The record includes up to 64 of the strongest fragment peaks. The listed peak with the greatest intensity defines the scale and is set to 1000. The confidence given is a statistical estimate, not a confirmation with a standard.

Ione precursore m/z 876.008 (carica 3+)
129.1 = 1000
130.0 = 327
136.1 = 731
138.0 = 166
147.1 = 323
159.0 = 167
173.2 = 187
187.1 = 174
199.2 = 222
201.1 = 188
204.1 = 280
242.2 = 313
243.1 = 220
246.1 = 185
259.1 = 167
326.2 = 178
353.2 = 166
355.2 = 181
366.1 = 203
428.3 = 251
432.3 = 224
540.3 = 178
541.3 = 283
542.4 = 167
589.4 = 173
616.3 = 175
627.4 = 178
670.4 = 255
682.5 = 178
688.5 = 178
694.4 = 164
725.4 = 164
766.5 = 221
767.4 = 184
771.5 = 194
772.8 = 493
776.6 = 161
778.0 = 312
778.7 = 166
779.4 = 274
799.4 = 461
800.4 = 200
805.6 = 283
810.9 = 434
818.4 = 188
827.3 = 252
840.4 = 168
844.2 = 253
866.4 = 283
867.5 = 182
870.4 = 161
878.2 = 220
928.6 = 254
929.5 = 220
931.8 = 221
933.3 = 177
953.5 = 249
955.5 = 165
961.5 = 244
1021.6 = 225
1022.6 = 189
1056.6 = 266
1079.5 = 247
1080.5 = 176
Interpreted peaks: y1 at 147.1; y2 at 246.1; y3 at 432.3; b4 at 428.3; b5 at 541.3; b6 at 670.4; b7 at 799.4; b8 at 928.6; b9 at 1056.6; y1-H2O at 129.1; y5-H3PO4 at 616.3; y8-H3PO4 at 953.5; y10-H3PO4²⁺ at 589.4; b11-H3PO4²⁺ at 627.4; y6-H3PO4 or b13-H2O²⁺ at 779.4; y7-H3PO4 or b15-H2O²⁺ at 866.4; Imm-Y at 136.1; Imm-W at 159.0; b7+i at 800.4
Possible identities:
  KVAELEEEQS(+79.97)QGS(+79.97)SSYS(+79.97)DWVK (favoured, 70%)
  KVAELEEEQS(+79.97)QGSS(+79.97)SYS(+79.97)DWVK (outside chance, 10%)
  KVAELEEEQSQGS(+79.97)S(+79.97)SYS(+79.97)DWVK (outside chance, 5%)
These differ only in where the modification sits.
Taxon: Homo sapiens

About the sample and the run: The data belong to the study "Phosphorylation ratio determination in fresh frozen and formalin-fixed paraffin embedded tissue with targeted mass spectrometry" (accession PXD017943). This sample is of Homo sapiens origin. Sample details: material: fresh frozen brain tissue; clinical group: normal brain. Measured on Orbitrap Fusion Lumos. MS2 resolution: low (0.5 m/z tolerance).